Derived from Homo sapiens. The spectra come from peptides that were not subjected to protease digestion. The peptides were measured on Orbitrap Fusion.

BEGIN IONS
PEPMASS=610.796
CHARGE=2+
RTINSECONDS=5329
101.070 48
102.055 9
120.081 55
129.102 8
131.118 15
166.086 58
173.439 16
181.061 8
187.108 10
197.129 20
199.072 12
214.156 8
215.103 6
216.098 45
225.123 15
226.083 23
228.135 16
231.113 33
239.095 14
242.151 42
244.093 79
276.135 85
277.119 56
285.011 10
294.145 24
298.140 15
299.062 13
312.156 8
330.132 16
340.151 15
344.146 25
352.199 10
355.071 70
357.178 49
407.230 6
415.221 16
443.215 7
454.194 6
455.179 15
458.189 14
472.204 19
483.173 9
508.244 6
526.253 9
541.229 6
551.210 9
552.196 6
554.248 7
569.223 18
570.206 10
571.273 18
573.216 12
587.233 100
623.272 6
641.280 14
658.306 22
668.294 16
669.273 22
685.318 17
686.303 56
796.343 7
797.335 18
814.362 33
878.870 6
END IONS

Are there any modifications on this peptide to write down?
None.

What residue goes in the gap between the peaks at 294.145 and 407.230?
Between the peaks lies a gap of 113.085, matching leucine or isoleucine (L/I), for which the residue mass is 113.084.

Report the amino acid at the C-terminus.
F = phenylalanine.

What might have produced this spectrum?
* NELDDVQLQF, probability 99%

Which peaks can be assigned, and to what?
101.070 is Q immonium; 102.055 is E immonium; 120.081 is F immonium; 166.086 is y1; 187.108 is internal DV-CO; 214.156 is internal QL-CO; 215.103 is internal DV; 216.098 is a2; 226.083 is b2-H2O; 228.135 is internal VQ; 242.151 is internal QL; 244.093 is b2; 276.135 is y2-H2O; 277.119 is y2-NH3; 294.145 is y2; 330.132 is internal DDV; 340.151 is b3-NH3; 344.146 is internal LDD; 357.178 is b3; 407.230 is y3; 443.215 is internal LDDV; 454.194 is b4-H2O; 455.179 is b4-NH3; 458.189 is internal DDVQ; 472.204 is b4; 569.223 is b5-H2O; 570.206 is b5-NH3; 587.233 is b5; 658.306 is a6; 668.294 is b6-H2O; 669.273 is b6-NH3; 686.303 is b6; 796.343 is b7-H2O; 797.335 is b7-NH3; 814.362 is b7

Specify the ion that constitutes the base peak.
The peak at m/z 587.233 comes from b5, that is, the first 5 residues (NELDD), charge 1+.

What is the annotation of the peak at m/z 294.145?
The ion observed at m/z 294.145 is y2. It represents the last 2 residues (QF), charge 1+.

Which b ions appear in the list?
b2, b3, b4, b5, b6 and b7.